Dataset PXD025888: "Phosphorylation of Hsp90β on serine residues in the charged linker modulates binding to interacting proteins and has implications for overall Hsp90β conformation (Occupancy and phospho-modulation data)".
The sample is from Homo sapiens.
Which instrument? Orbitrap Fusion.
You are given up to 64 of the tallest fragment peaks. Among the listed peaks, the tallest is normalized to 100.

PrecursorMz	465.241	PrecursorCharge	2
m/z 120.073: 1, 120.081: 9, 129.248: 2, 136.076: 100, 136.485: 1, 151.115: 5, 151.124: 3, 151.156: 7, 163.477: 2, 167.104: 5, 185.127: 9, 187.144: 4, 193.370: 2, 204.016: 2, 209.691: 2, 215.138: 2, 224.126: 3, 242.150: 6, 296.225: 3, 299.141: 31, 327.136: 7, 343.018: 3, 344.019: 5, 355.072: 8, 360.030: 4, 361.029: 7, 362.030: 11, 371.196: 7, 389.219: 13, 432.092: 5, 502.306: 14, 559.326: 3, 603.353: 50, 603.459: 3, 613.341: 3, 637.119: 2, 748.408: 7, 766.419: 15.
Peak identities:
185.127	y1 +R(+10.01)
242.150	y2 +G
389.219	y3 +F
502.306	y4 +L
603.353	y5 +T
766.419	y6 +Y
327.136	b2 +YY
748.408	y6-H2O
299.141	a2
187.144	internal TL-CO
215.138	internal TL
120.081	imm(F)
136.076	imm(Y)
Candidates, best first:
1. YYTLFGR(+10.01)	0.99
PTMs: a heavy SILAC label on R7
Monoisotopic mass: 928.4682 Da
Intensity explained: 73%
Species: Homo sapiens
Observed mass: 928.467 Da
Residues whose order the peaks leave open: none